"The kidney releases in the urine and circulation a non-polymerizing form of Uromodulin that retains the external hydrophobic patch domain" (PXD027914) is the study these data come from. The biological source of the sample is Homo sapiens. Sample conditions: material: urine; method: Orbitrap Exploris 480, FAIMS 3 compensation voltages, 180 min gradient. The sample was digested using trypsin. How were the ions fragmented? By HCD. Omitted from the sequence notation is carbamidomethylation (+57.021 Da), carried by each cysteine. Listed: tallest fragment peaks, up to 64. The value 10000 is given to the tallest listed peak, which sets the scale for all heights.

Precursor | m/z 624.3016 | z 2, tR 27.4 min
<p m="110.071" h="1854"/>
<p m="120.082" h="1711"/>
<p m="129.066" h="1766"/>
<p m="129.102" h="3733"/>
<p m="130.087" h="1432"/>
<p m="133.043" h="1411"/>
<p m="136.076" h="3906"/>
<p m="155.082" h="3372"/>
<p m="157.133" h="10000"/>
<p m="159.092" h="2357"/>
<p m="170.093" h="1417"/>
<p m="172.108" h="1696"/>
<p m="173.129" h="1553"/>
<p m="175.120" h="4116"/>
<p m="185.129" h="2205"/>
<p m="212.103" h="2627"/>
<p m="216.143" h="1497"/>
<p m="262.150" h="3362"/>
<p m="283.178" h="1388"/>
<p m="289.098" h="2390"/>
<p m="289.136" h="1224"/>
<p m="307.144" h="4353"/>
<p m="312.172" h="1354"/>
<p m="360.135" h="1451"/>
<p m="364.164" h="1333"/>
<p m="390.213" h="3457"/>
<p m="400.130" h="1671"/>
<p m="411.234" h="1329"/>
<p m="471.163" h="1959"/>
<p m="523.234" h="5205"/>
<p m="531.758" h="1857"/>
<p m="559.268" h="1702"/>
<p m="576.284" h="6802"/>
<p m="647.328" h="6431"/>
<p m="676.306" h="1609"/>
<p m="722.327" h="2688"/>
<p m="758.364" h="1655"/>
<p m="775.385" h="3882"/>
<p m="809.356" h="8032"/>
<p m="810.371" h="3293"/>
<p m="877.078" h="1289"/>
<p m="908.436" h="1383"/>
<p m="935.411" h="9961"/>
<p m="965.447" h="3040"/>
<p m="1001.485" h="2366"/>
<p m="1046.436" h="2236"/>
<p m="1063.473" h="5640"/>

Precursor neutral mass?
From (m/z − 1.00728) × 2 we get 1246.589 Da.

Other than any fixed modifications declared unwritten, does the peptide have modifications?
No, none to report.

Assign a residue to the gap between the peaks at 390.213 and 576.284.
The observed gap, 186.071, agrees with the residue mass of tryptophan (W), 186.079.

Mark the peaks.
175.120  y1
262.150  y2
390.213  y3
576.284  y4
647.328  y5
775.385  y6
935.411  y7
1063.473  y8
185.129  b2
559.268  y4-NH3
758.364  y6-NH3
1046.436  y8-NH3
523.234  y8-H2O^2+
157.133  a2
289.098  int(QC)
360.135  int(CQA)
133.043  Imm-C(cam)
159.092  Imm-W

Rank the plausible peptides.
ALQCQAWQSR
Probability correct: 0.99

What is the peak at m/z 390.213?
m/z 390.213 is due to y3, that is, the last 3 residues (QSR), charge 1+.

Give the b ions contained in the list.
b2.

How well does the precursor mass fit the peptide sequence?
theoretical_mz=624.3011; error=+0.8 ppm.